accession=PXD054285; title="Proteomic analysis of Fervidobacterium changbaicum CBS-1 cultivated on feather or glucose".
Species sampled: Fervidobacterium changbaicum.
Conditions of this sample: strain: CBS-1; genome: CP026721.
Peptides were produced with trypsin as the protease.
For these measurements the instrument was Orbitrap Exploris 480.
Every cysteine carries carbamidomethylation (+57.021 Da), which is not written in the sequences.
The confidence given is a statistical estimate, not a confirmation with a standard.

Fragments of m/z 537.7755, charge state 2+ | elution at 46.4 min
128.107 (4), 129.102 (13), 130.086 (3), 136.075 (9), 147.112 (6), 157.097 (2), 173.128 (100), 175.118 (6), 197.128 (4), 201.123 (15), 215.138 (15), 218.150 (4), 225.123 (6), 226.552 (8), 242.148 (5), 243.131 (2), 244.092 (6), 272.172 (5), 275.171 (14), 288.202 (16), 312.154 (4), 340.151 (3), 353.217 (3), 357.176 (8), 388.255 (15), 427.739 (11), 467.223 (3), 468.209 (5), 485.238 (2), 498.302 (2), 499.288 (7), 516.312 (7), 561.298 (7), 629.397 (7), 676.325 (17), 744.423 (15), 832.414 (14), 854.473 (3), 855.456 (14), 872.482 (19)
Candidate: ELGVDASDIR
Confidence in the match: 0.99
Next best: n/a
Modified residues: none; Error: +1.1 ppm; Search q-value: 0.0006; From protein: FAD/NAD(P)-binding oxidoreductase (CBS1_02310, A0ABX5QQT5); Observed mass: 1073.536 Da; Residues the ladder does not order: E1-L2, G3-V4, A6-D8
Matched peaks: [(175.118, "y1"), (215.138, "a2"), (225.123, "b2-H2O"), (243.131, "b2"), (288.202, "y2"), (561.298, "y5"), (676.325, "y6"), (832.414, "y8")]